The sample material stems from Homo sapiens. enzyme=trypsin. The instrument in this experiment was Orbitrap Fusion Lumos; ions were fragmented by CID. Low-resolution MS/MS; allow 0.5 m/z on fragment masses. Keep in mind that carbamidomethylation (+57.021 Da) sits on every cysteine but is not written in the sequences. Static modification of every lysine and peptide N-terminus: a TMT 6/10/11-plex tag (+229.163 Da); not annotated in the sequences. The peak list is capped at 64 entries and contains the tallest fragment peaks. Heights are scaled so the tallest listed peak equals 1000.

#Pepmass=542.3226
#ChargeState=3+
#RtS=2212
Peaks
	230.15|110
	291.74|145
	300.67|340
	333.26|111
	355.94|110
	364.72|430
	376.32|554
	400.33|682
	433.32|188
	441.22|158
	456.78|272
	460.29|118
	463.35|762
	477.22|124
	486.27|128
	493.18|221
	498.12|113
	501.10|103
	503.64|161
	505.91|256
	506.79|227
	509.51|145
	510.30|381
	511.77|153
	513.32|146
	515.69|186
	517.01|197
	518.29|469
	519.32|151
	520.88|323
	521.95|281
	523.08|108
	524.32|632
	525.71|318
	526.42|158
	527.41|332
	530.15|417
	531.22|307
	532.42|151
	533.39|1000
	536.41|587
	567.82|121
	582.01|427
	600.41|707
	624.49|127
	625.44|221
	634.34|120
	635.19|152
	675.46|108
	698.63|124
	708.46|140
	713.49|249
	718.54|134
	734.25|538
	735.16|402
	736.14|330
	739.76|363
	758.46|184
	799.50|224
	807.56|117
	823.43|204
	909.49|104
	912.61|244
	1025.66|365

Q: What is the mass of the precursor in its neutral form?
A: (m/z − 1.00728) × 3 = 1623.946 Da.

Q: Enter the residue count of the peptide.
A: The peptide has 12 residues.

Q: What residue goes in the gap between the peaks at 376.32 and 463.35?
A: The spacing comes out at 87.03. That corresponds to serine (S), residue mass 87.03.

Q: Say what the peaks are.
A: 355.94 is b6-H2O++, 364.72 is b6++, 376.32 is y1, 400.33 is b7++, 456.78 is b8++, 463.35 is y2, 486.27 is b4, 513.32 is y7++ or b9++, 536.41 is parent-H2O+++, 582.01 is b10++, 600.41 is y3 or b5, 625.44 is b11++, 713.49 is y4, 799.50 is b7, 912.61 is b8, 1025.66 is y7 or b9

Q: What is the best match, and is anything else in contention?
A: GGAANQALLHSK
Conf.: high

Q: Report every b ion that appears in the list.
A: b4, b6, b7, b8, b10 and b11.

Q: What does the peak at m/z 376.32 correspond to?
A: It is y1 at m/z 376.32: the last residue (K), charge 1+.

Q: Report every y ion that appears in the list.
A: y1, y2 and y4.

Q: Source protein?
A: Histone-lysine N-methyltransferase, H3 lysine-36 specific (NSD1, Q96L73), residues 770 to 781.